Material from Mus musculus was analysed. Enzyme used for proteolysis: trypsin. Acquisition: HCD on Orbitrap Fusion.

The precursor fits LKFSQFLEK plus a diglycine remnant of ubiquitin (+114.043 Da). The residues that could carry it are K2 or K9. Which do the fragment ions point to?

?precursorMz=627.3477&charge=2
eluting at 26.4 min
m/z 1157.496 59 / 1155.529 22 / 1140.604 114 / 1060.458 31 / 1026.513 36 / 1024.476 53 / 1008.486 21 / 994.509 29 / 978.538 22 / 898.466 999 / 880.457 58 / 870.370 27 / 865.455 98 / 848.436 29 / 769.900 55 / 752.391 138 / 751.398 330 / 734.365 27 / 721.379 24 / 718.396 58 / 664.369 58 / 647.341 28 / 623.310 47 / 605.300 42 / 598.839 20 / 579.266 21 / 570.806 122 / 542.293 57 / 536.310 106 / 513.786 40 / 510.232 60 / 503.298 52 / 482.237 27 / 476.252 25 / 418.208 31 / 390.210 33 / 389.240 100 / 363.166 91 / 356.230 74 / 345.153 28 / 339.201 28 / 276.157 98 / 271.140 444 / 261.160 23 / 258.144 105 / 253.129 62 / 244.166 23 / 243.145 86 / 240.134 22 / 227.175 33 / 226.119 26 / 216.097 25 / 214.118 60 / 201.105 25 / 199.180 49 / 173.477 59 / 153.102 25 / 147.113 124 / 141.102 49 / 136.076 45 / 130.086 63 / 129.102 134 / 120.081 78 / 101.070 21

The modification is assigned to K2: LK[GG]FSQFLEK. Judged by y(1) at 147.113, y(6) at 751.398 and y(7) at 898.466, the fit is to K2 and not to K9.

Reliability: firm
Fragment assignments: 898.47 = y(7); 751.40 = y(6); 129.10 = y(1)-H2O; 147.11 = y(1); 570.81 = y(8)(2+); 1140.60 = y(8); 536.31 = y(4); 258.14 = y(2)-H2O; 389.24 = y(3); 276.16 = y(2); 865.46 = b(6); 363.17 = int(FSQ); 120.08 = immonium F; 356.23 = b(2); 130.09 = y(1)-NH3; 510.23 = int(FSQF); 664.37 = y(5); 880.46 = y(7)-H2O; 503.30 = b(3); 605.30 = int(K[GG]FSQ); 848.44 = b(6)-NH3; 345.15 = int(FSQ-H2O); 339.20 = b(2)-NH3; 647.34 = y(5)-NH3; 734.37 = y(6)-NH3; 216.10 = int(SQ); 476.25 = int(SQFL); 261.16 = int(FL); 978.54 = b(7); 101.07 = immonium Q